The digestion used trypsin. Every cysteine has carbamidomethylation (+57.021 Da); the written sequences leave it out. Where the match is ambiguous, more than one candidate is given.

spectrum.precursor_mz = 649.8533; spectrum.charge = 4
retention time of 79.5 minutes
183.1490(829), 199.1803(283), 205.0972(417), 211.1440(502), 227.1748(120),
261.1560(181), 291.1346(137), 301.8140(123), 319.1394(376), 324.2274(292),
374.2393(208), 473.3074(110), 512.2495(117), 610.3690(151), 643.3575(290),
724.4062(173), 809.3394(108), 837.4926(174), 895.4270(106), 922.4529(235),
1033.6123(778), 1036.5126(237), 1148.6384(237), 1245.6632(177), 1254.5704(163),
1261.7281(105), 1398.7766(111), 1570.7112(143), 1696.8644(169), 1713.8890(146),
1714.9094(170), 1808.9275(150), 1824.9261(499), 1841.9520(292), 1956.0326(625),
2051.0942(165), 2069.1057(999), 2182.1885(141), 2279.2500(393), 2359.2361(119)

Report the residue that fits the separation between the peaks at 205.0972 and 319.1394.
The residue mass of asparagine (N) is 114.0429, which matches the gap of 114.0422.

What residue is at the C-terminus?
K, that is, lysine.

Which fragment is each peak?
y(2) at 261.1560, y(3) at 374.2393, y(4) at 473.3074, y(5) at 610.3690, y(6) at 724.4062, y(7) at 837.4926, y(9) at 1033.6123, y(10) at 1148.6384, y(11) at 1261.7281, y(12) at 1398.7766, y(15) at 1713.8890, y(16) at 1841.9520, b(2) at 205.0972, b(3) at 319.1394, y(15)-17 at 1696.8644, y(16)-17 at 1824.9261, y(18)-17 at 2051.0942, b(5)-17 at 512.2495, internal PI-28 at 183.1490, internal IL-28 at 199.1803, internal PI at 211.1440, internal IL at 227.1748, internal PIL at 324.2274

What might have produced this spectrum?
FGNPILIQDAEHLDPVLNHVLNK
Posterior probability: 0.99
Competing matches: none in contention

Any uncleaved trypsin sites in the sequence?
Missed sites: 0.

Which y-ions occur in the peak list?
y2, y3, y4, y5, y6, y7, y9, y10, y11, y12, y15 and y16.

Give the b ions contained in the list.
b2 and b3.

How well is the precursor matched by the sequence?
The theoretical value, m/z 649.8525, yields a relative error of +1.2 ppm.